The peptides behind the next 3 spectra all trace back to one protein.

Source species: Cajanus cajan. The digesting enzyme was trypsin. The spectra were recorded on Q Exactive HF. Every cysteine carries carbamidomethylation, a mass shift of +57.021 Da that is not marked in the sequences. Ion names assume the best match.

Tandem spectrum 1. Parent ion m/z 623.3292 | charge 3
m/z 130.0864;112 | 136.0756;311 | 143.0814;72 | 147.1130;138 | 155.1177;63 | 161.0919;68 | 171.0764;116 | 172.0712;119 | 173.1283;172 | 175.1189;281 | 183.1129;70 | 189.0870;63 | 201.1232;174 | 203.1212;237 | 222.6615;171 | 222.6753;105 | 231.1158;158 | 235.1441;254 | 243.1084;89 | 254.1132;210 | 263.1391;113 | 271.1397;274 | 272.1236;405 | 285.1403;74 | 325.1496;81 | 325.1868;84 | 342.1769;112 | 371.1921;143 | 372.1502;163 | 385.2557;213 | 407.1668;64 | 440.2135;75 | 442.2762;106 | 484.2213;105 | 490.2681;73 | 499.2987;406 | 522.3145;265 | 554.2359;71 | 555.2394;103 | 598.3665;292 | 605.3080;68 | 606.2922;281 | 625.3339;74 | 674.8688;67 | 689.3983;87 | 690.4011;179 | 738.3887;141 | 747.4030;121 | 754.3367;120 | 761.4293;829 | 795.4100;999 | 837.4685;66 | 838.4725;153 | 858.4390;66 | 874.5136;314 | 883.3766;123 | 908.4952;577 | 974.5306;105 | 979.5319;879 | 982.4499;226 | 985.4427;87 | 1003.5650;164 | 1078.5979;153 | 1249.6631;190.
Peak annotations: y1+ = 175.1189, y3+ = 385.2557, y4+ = 522.3145, y6+ = 738.3887, y7+ = 795.4100, y8+ = 908.4952, y9+ = 979.5319, y9++ = 490.2681, y10+ = 1078.5979, y12+ = 1249.6631, y12++ = 625.3339, y13++ = 674.8688, b2+ = 189.0870, b2-H2O+ = 171.0764, b3-H2O+ = 272.1236, b4-H2O+ = 371.1921, a2+ = 161.0919, int VGN = 271.1397, int GNVA = 342.1769
Peptide: TSTVMVGNVAIGSEHPIR
Assignment confidence: very high, 99%

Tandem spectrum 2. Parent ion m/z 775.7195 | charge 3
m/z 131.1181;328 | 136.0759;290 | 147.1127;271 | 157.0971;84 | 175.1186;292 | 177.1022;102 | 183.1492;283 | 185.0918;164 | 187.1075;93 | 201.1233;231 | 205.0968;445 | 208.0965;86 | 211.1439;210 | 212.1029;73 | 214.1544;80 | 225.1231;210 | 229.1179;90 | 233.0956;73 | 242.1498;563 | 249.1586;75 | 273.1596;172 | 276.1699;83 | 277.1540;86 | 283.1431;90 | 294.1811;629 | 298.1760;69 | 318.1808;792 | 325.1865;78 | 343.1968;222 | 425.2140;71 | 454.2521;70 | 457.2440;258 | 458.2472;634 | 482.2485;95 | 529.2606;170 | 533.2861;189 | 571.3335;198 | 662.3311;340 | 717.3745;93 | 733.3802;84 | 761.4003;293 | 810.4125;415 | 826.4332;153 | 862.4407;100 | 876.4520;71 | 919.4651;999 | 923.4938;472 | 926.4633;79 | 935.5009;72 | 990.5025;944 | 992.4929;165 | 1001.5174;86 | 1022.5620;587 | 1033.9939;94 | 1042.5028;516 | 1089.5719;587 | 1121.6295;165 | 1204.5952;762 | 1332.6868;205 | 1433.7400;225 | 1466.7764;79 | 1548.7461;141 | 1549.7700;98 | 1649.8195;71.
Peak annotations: y1+ = 175.1186, y4+ = 533.2861, y5+ = 662.3311, y6+ = 761.4003, y7+ = 862.4407, y8+ = 919.4651, y9+ = 990.5025, y10+ = 1089.5719, y11+ = 1204.5952, y12+ = 1332.6868, y13+ = 1433.7400, y13++ = 717.3745, y15+ = 1649.8195, y17++ = 926.4633, y19++ = 1042.5028, b2+ = 242.1498, b3+ = 343.1968, y19-NH3++ = 1033.9939, b2-NH3+ = 225.1231, b3-H2O+ = 325.1865, a2+ = 214.1544, int TV = 201.1233, int VE = 229.1179, int TM = 233.0956
Peptide: IQTMTTTDTKDVAGTVEQVMR
Assignment confidence: very high, 99%

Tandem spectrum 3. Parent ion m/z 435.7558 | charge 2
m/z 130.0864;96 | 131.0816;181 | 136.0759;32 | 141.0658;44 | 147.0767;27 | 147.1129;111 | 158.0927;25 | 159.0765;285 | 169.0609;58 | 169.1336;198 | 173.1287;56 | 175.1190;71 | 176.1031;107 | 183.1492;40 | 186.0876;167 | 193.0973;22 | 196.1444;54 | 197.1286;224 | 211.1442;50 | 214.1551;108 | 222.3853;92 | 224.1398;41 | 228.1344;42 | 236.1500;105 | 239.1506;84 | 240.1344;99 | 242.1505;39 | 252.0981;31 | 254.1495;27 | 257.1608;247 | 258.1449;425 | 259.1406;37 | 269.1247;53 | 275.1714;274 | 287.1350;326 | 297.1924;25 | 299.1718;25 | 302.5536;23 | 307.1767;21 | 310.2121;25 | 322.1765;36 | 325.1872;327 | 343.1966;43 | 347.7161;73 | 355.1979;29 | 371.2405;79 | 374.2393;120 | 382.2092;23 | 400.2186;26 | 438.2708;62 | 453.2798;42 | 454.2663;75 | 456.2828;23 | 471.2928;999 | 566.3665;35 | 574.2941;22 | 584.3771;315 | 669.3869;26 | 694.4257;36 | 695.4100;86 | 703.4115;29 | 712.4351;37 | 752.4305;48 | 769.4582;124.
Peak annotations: y1+ = 147.1129, y2+ = 275.1714, y3+ = 374.2393, y4+ = 471.2928, y4++ = 236.1500, y5+ = 584.3771, y6+ = 712.4351, y7+ = 769.4582, b2+ = 159.0765, b3+ = 287.1350, b4+ = 400.2186, y1-NH3+ = 130.0864, y2-H2O+ = 257.1608, y2-NH3+ = 258.1449, y4-H2O+ = 453.2798, y4-NH3+ = 454.2663, y6-NH3+ = 695.4100, y7-NH3+ = 752.4305, b2-H2O+ = 141.0658, b3-H2O+ = 269.1247, b4-H2O+ = 382.2092, a2+ = 131.0816, a3+ = 259.1406, int GQ-CO = 158.0927, int PV-CO = 169.1336, int LP-CO = 183.1492, int GQ = 186.0876, int PV = 197.1286, int LP = 211.1442, int QL-CO = 214.1551, int VQ = 228.1344, int QL = 242.1505, int GQL = 299.1718, int LPV = 310.2121, int PVQ = 325.1872, int QLPV = 438.2708
Peptide: TGQLPVQK
Assignment confidence: very high, 99%

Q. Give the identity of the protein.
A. 4-hydroxy-3-methylbut-2-en-1-yl diphosphate synthase (ferredoxin), chloroplastic (KK1_038311, A0A151RCK5).

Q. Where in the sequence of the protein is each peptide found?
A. TSTVMVGNVAIGSEHPIR (87-104), IQTMTTTDTKDVAGTVEQVMR (105-125), TGQLPVQK (390-397).

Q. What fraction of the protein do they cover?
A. A total of 47 of 740 residues (6%).